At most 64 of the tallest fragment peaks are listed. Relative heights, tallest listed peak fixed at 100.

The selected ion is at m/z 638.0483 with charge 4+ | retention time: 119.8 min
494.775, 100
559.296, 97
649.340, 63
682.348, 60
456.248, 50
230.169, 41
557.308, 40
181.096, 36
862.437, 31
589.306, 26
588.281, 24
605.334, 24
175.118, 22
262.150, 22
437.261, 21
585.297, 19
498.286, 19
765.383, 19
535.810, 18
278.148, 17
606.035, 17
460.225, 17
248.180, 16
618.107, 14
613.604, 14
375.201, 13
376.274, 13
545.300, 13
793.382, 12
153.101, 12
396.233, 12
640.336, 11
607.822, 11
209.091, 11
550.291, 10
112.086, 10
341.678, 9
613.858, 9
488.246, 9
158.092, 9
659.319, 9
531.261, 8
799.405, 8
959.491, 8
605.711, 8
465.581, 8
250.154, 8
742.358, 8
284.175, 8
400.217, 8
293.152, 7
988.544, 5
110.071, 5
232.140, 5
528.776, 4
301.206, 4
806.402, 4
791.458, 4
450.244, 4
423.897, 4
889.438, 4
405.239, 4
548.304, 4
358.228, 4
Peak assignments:
175.118,y1+
262.150,y2+
488.246,y4+
585.297,y5+
293.152,y5++
682.348,y6+
341.678,y6++
437.261,b5++
988.544,b6+
494.775,b6++
559.296,b7++
607.822,b8++
158.092,y1-NH3+
765.383,y7-H3PO4+
862.437,y8-H3PO4+
959.491,y9-H3PO4+
528.776,y10-H3PO4++
550.291,b7-H2O++
649.340,b9-H3PO4++
112.086,Imm-R-NH3
230.169,tag ion
Putative peptide: [TMT6plex]-GK[TMT6plex]GGDDEPT[Phospho]PPPT[Phospho]PPPESR
Confidence in the match: 0.99
Modifications: a TMT 6/10/11-plex tag on the N-terminus, a TMT 6/10/11-plex tag on K2, phosphorylation on T9 and phosphorylation on T13; Formula: C98[13C]8H169N25[15N]2O41P2; Monoisotopic mass: 2548.1654 Da; Share of listed intensity explained: 51%; Bond coverage: 9 of 18; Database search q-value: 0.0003; Source protein: PF6 protein (CHLRE_10g434400v5, Q9ATK5); Position in protein: 1247-1265; Species: Chlamydomonas reinhardtii; Neutral mass: 2548.164 Da; Residues whose order the peaks leave open: G1-D5, T9-T13, P16-E17

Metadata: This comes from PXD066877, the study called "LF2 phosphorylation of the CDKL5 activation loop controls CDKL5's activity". The specimen is from Chlamydomonas reinhardtii. Sample details: method: TMT 6-plex, Q Exactive Plus. Protease: trypsin. For these spectra the fragmentation method was HCD.